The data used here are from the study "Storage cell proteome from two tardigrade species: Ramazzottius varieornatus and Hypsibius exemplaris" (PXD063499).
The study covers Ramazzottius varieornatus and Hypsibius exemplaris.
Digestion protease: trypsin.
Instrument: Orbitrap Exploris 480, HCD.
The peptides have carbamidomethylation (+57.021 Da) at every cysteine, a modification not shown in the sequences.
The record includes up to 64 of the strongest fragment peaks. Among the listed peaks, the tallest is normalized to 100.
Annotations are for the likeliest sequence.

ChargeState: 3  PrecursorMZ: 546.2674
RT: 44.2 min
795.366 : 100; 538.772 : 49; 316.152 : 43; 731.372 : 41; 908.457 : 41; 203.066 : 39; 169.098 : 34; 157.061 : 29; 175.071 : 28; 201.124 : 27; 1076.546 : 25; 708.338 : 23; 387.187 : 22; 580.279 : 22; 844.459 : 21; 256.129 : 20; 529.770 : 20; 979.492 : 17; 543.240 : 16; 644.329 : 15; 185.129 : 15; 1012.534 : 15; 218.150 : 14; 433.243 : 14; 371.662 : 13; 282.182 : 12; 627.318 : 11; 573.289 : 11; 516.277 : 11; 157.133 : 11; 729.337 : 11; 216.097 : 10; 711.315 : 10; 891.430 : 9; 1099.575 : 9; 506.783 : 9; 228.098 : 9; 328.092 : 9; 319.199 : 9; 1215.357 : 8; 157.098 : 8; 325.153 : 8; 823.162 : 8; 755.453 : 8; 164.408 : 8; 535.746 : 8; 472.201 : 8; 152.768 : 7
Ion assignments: 218.15 -> y2 +AK, 319.20 -> y3 +T, 433.24 -> y4 +N, 580.28 -> y5 +M[+15.9949], 708.34 -> y6 +Q, 795.37 -> y7 +S, 908.46 -> y8 +L, 979.49 -> y9 +A, 1076.55 -> y10 +P, 538.77 -> y10 2+, 203.07 -> b2 +SD, 316.15 -> b3 +I, 387.19 -> b4 +A, 729.34 -> b8, 201.12 -> y2-NH3, 516.28 -> y5-CH4SO, 731.37 -> y7-CH4SO, 844.46 -> y8-CH4SO, 891.43 -> y8-NH3, 529.77 -> y10-H2O 2+, 1099.58 -> y11-CH4SO, 573.29 -> y11-H2O 2+, 543.24 -> b6-H2O, 175.07 -> a2, 157.13 -> int(IA-CO), 169.10 -> int(PA), 185.13 -> int(IA), 216.10 -> int(SQ), 256.13 -> int(SPA), 282.18 -> int(PAL)
Likeliest peptide: SDIASSPALSQM[+15.9949]NTAK [confident, 99%]
PTMs: oxidation on M12 | Calculated monoisotopic mass: 1635.7774 Da | Precursor error: +1.8 ppm | Cleavages seen: 12 of 15 | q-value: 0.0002 | From protein: Catalase (RvY_15726-1, A0A1D1VXF6) | Protein's organism: Ramazzottius varieornatus | Neutral mass: 1635.780 Da